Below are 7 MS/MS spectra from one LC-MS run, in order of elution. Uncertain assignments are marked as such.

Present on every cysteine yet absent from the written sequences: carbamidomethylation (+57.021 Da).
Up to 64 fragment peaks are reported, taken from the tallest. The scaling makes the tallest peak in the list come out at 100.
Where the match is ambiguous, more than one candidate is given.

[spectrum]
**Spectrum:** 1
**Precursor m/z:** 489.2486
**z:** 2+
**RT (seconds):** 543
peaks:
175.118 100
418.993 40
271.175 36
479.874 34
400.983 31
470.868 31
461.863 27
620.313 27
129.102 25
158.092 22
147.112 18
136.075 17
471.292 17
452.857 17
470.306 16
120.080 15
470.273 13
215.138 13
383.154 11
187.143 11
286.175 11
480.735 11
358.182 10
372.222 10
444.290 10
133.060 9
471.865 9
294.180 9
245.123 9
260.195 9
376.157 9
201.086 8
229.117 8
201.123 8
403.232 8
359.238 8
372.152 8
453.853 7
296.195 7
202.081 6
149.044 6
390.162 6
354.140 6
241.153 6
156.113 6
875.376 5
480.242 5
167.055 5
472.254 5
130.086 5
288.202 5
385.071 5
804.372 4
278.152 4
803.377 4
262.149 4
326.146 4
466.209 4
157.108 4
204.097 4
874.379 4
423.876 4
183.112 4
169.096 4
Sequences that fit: unassigned

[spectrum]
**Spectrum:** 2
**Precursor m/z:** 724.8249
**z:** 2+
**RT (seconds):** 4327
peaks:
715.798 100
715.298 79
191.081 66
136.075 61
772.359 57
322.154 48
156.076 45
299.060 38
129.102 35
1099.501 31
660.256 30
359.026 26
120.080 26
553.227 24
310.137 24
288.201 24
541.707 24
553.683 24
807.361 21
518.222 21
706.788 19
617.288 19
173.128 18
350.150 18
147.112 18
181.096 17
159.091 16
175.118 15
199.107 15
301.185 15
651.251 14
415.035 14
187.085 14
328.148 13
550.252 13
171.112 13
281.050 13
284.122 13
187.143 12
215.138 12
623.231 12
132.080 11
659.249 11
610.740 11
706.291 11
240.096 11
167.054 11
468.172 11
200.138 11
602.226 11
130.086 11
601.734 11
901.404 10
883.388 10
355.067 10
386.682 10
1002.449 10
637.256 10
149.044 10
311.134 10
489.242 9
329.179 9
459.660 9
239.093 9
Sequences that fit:
1. YWPTEPGEYAVH (0.99)
Mass error: -3.9 ppm
Matched intensity: 32%
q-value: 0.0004
Source protein: Filamin-C (Flnc, Q8VHX6)
Organism: Mus musculus
Annotation:
136.075: imm Y
156.076: y1
159.091: imm W
284.122: int. EPG
310.137: int. PTE-H2O
322.154: a2
328.148: int. PTE
350.150: b2
386.682: y7^2
489.242: y4
518.222: int. PGEYA
550.252: y10^2
617.288: int. PGEYAV
772.359: y7
883.388: y8-H2O
901.404: y8
1002.449: y9
1099.501: y10

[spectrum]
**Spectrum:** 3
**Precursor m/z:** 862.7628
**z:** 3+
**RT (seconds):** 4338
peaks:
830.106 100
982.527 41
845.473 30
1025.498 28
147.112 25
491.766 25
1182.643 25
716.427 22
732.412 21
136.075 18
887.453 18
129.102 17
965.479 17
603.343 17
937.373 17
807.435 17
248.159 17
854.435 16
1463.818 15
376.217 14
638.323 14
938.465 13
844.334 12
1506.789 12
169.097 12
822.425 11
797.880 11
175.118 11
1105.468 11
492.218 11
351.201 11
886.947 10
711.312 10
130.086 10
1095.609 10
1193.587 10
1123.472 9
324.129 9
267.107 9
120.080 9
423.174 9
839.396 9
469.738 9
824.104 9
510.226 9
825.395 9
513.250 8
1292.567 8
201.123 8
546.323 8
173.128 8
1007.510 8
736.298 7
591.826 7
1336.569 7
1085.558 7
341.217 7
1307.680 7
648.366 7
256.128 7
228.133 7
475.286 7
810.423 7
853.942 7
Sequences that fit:
1. S[Phospho]VRPTDSNVSPAISIHEIGAVGATK (0.85)
Mass error: -7.1 ppm
Matched intensity: 76%
Source protein: Phosphorylase b kinase regulatory subunit alpha, skeletal muscle isoform (Phka1, P18826)
Organism: Mus musculus
Annotation:
129.102: y1-H2O
130.086: y1-NH3
147.112: y1
169.097: b2-H3PO4
173.128: int. IS-CO
201.123: int. IS
228.133: int. GAV
248.159: y2
256.128: int. SPA
267.107: int. HE
341.217: int. IGAV
376.217: y4
423.174: b3
469.738: b9-H3PO4^2
475.286: y5
491.766: y10^2
513.250: b10-H3PO4^2
546.323: y6
591.826: y12^2
603.343: y7
638.323: b6-H3PO4
648.366: y13^2
716.427: y8
732.412: y15^2
736.298: b6
822.425: b16-H3PO4^2
830.106: p-H3PO4^3
839.396: b8-H3PO4
845.473: y9
886.947: b17-H3PO4^2
887.453: b17-H3PO4^2 isotope
937.373: b8
938.465: b9-H3PO4
982.527: y10
1007.510: b20-H3PO4^2
1025.498: b10-H3PO4
1085.558: b22-H3PO4^2
1095.609: y11
1105.468: b10-H2O
1123.472: b10
1182.643: y12
1193.587: b12-H3PO4
1463.818: y15
1506.789: b15-H3PO4

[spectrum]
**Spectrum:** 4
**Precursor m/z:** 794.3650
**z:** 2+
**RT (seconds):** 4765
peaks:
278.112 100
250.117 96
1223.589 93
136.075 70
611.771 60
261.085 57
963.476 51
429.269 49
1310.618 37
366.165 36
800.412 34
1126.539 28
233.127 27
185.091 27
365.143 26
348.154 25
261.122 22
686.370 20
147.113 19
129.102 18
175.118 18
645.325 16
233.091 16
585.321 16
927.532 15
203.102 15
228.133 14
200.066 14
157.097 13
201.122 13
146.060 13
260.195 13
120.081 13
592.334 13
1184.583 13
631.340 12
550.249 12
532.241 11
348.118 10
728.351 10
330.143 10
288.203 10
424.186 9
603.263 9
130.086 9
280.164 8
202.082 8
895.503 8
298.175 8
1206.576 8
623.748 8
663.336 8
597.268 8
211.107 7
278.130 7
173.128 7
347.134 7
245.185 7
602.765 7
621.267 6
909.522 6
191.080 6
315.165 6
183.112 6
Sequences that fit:
1. NYSPYYNTID[Dehydrated]DLK (0.45)
2. NYSPYYNTIDD[Dehydrated]LK (0.45)
Localization is not certain.
Source protein: Keratin, type I cytoskeletal 9 (KRT9, P35527)
Organism: Homo sapiens
Annotation (first sequence):
129.102: y1-H2O
130.086: y1-NH3
136.075: imm Y
147.113: y1
157.097: int. SP-CO
183.112: int. ID[Dehydrated]-CO
185.091: int. SP
211.107: int. ID[Dehydrated]
233.127: int. PY-CO
250.117: a2
260.195: y2
261.085: b2-NH3
261.122: int. PY
278.112: b2
330.143: int. YSP-H2O
347.134: b3-H2O
348.118: b3-NH3
348.154: int. YSP
365.143: b3
424.186: int. PYY
585.321: y5
686.370: y6
800.412: y7
963.476: y8
1126.539: y9
1206.576: y10-NH3
1223.589: y10
1310.618: y11

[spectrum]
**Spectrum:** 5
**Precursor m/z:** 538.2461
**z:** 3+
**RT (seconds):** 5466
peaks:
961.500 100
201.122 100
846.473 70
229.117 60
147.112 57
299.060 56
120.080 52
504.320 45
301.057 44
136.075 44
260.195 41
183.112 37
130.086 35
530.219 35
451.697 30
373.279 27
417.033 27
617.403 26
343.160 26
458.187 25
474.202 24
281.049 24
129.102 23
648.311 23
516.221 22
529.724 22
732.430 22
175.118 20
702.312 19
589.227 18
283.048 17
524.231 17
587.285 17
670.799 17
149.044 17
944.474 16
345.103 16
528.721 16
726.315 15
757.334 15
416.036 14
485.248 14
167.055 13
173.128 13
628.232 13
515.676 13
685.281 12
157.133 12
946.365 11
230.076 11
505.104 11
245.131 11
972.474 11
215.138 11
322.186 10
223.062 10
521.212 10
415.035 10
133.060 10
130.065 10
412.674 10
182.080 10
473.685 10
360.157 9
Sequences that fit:
1. VENLTEGAIYYFR plus a calcium ion in place of two protons (+37.947 Da), site not determined (0.75)
Annotation:
120.080: imm F
136.075: imm Y
175.118: y1
201.122: a2
229.117: b2
322.186: y2
343.160: b3
474.202: int. YYF
485.248: y3
528.721: y8^2
587.285: int. IYYF
648.311: y4
757.334: y12^2

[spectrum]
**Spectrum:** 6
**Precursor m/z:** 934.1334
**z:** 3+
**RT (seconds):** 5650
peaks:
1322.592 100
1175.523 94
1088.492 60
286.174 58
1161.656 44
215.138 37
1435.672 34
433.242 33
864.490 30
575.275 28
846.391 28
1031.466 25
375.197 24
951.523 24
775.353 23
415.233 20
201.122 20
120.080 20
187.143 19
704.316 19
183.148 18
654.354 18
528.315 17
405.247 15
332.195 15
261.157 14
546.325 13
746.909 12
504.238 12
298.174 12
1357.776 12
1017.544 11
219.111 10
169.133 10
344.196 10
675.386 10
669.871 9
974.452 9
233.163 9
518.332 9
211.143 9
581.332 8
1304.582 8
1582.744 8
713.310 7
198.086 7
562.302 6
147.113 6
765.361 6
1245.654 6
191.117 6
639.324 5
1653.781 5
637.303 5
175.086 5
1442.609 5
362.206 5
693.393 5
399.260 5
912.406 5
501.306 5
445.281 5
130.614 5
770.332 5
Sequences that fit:
1. ASGAPEAEGPLSCQSPVPISPLPTPSPR picked at isotope +1 (0.90)
Matched intensity: 14%
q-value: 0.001
Source protein: calcium/calmodulin-dependent protein kinase (Camk2b, Q5SVJ0)
Organism: Mus musculus
Annotation:
198.086: b3-H2O
581.332: y11^2
654.354: y6
713.310: b8
770.332: b9
864.490: y8
951.523: y9
1161.656: y11
1357.776: y13
1442.609: b15

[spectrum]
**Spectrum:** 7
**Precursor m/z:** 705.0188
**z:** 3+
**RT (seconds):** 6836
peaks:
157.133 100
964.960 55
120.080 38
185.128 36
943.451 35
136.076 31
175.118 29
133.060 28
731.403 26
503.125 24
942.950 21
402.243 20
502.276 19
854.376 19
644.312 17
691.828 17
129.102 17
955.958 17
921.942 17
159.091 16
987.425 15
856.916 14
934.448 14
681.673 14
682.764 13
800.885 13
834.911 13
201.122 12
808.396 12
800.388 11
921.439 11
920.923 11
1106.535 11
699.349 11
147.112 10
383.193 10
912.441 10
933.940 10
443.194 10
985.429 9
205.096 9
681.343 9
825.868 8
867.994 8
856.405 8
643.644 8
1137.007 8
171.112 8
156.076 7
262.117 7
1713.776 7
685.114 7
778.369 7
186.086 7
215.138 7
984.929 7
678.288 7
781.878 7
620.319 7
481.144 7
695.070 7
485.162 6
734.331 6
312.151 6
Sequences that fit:
1. ALSEIAGITLPYDTLDQVR and a calcium ion in place of two protons (+37.947 Da), position not fixed by the fragments (0.40)
Annotation:
136.076: imm Y
157.133: a2
175.118: y1
185.128: b2
383.193: b4-H2O
402.243: y3
643.644: y17^3
681.343: y18^3
681.673: y18^3 isotope
699.349: p-NH3^3
731.403: y6
800.388: y14^2
800.885: y14^2 isotope
856.916: y15^2
912.441: y16-H2O^2
921.439: y16^2
921.942: y16^2 isotope
955.958: y17-H2O^2
964.960: y17^2

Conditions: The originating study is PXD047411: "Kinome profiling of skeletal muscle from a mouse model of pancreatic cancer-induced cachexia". The sample analysed here came from Mus musculus. The study examines how pancreatic cancer-induced cachexia changes the active kinome of skeletal muscle. Mice received orthotopic pancreatic cancer cells or a sham surgery. Quadriceps muscle was collected when tumour-bearing mice showed cachexia and was profiled by kinase inhibitor bead enrichment and LC-MS/MS. Experimental condition: strain: C57BL/6J; material: quadriceps muscle; extract: multiplexed kinase inhibitor bead enrichment. Digested with trypsin. Measured on Q Exactive HF (HCD).